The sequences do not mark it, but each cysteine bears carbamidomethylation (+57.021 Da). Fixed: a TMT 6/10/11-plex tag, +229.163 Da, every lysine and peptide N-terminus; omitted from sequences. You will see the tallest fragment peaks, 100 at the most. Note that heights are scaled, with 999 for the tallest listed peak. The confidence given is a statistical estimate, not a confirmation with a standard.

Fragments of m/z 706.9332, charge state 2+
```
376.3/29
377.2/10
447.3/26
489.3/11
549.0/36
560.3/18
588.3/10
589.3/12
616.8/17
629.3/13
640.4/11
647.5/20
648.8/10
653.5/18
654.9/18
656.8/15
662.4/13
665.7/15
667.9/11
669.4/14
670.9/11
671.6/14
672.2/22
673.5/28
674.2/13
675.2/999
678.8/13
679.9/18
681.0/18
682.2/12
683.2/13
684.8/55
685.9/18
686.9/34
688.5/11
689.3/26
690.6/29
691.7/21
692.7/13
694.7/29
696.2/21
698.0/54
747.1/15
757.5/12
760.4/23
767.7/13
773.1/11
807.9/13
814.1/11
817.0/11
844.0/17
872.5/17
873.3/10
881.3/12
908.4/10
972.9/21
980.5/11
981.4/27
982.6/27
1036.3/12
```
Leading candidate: M(ox)YLSLIAK, probability 0.90
Mass error: +0.3 ppm | Backbone bonds with an ion: 4 of 7 | Organism: Homo sapiens | Observed mass: 1411.852 Da | Residues whose order the peaks leave open: M1-L3
Identified fragments:
m/z 376.3: y(1)
m/z 447.3: y(2)
m/z 673.5: y(4)
m/z 760.4: y(5)
m/z 698.0: parent-18^2

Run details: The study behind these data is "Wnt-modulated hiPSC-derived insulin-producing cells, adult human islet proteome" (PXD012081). The sample comes from Homo sapiens. Experimental condition: run type: fraction series; material: hiPSC-derived pancreatic endocrine cells and adult pancreatic islets (mixed in TMT pool); extract: basic pH reversed-phase peptide fraction. Protease used: trypsin. Fragmentation was carried out by CID, with Orbitrap Fusion as the instrument. Fragments were measured at unit resolution, so match them within 0.5 m/z.